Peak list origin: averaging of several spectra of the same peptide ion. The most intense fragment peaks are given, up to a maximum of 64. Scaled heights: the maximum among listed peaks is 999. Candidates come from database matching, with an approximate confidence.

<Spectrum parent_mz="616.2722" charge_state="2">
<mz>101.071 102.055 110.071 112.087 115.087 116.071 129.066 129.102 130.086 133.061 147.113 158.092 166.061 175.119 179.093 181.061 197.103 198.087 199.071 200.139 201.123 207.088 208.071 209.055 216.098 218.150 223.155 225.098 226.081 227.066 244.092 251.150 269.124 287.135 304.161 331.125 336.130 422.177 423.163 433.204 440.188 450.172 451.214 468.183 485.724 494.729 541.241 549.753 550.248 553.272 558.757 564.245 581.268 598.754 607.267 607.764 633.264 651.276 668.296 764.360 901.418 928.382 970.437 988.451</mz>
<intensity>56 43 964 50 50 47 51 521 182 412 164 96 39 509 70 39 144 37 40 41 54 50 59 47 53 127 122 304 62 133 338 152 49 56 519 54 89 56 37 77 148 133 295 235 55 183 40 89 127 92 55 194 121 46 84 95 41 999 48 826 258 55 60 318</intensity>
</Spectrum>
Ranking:
- DQSHLSMEER: very strong
PTMs: none
Chemical formula: C48H78N16O20S
Monoisotopic mass: 1230.5299 Da
Explained intensity: 79%
Source protein: Uridine kinase (udk, P0A8F4)
Protein's organism: Escherichia coli
Order not fixed by the main ion series: none
What each peak is: 651.276: y5 | 110.071: imm. H | 764.360: y6 | 304.161: y2 | 175.119: y1 | 244.092: b2 | 988.451: y8 | 225.098: int(SH) | 451.214: y7^2+ | 901.418: y7 | 468.183: b4 | 564.245: y4 | 494.729: y8^2+ | 251.150: int(HL) | 440.188: a4 | 197.103: int(SH-CO) | 227.066: b2-NH3 | 450.172: b4-H2O | 550.248: y9-NH3^2+ | 223.155: int(HL-CO) | 581.268: b5 | 158.092: y1-NH3 | 607.764: p-NH3^2+ | 553.272: a5 | 549.753: y9-H2O^2+ | 607.267: p-H2O^2+ | 433.204: y3 | 226.081: b2-H2O | 970.437: y8-H2O | 287.135: y2-NH3 | 101.071: imm. Q | 558.757: y9^2+ | 928.382: b8 | 485.724: y8-H2O^2+ | 331.125: b3 | 201.123: int(LS) | 216.098: a2 | 207.088: int(SH-H2O) | 112.087: imm. R-NH3 | 668.296: b6 | 102.055: imm. E | 633.264: y5-H2O

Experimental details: The biological material was derived from Escherichia coli. The peptide ions were fragmented by HCD.